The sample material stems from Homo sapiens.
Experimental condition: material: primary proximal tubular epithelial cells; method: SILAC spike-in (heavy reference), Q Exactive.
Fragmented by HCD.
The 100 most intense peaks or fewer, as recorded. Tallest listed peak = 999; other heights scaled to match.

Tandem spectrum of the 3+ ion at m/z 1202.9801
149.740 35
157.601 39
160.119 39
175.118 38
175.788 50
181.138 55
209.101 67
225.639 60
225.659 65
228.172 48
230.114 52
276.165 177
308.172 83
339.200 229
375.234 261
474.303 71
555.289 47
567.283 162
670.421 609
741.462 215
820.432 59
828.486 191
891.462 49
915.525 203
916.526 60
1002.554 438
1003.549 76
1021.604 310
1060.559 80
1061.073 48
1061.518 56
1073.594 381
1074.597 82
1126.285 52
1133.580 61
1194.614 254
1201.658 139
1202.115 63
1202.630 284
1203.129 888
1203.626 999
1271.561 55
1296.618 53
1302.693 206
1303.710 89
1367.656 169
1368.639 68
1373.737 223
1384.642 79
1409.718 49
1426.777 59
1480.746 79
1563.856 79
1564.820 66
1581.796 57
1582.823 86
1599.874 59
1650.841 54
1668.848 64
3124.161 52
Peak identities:
  670.421 y6
  1002.554 y10
  1073.594 y11
  375.234 y3
  1194.614 b24-NH3++
  339.200 internal PLQ
  1373.737 y14
  741.462 y7
  1302.693 y13
  915.525 y9
  828.486 y8
  276.165 y2
  1367.656 b14
  567.283 b12++
  308.172 b3
  1074.597 y11 M+1
  1060.559 b21++
  1480.746 b15
  474.303 y4
  209.101 b2
  1668.848 b17
  1133.580 b12
  916.526 y9 M+1
  1599.874 y16
  820.432 b8
  1581.796 b16
  1650.841 b17-H2O
  1296.618 b13
  230.114 internal TQ
  891.462 b9
  175.118 y1
Candidate: HAVPTNSLAGNAYALTSPLQLLATQASSSAPVVVTR selected as M+1 (0.90)
Modifications: none | Elemental formula: C158H261N45O51 | Protein: Forkhead box protein K1 (FOXK1, P85037) | Taxon: Homo sapiens | Precursor neutral mass: 3605.918 Da (M+1 peak)